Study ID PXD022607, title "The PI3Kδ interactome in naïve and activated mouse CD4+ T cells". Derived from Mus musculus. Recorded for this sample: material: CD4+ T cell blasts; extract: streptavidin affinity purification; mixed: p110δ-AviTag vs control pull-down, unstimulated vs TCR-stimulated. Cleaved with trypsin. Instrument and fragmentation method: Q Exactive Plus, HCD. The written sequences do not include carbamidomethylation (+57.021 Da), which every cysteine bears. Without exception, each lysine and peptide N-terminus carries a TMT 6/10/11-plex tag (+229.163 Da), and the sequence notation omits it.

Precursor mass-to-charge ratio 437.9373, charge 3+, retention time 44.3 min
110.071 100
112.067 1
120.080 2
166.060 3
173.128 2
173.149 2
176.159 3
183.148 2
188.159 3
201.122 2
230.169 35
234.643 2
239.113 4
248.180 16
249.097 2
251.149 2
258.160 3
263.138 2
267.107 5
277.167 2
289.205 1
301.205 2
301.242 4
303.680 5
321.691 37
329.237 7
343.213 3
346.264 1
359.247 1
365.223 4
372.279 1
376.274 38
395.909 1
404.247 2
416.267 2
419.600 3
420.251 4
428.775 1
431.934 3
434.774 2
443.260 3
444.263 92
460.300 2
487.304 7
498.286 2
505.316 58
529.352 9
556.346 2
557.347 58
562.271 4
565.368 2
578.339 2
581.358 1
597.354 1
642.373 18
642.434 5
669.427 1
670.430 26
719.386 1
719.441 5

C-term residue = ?
That is lysine (K).

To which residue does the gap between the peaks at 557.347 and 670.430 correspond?
The two peaks differ by 113.083; this matches leucine or isoleucine (L/I), residue mass 113.084.

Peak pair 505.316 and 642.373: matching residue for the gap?
gap=137.057; residue=histidine (H); residue mass=137.059

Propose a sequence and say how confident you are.
VDLIHEK
Chance of being right: 99%
Lower-ranked matches: none

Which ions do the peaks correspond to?
110.071 is imm H, 444.263 is b2, 557.347 is b3, 505.316 is y2, 376.274 is y1, 321.691 is y3(2+), 230.169 is whole tag, 670.430 is b4, 642.373 is y3, 529.352 is a3, 329.237 is b1, 487.304 is y2-H2O, 267.107 is int HE, 642.434 is a4, 239.113 is int HE-CO, 301.242 is a1, 431.934 is p-H2O(3+), 249.097 is int HE-H2O, 404.247 is b5(2+), 434.774 is y5(2+), 251.149 is int IH, 416.267 is a2, 359.247 is y1-NH3

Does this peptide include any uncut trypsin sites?
No site was missed.

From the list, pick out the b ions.
b1, b2, b3, b4 and b5.

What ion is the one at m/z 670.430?
For m/z 670.430, the assignment is b4: the first 4 residues (VDLI), charge 1+.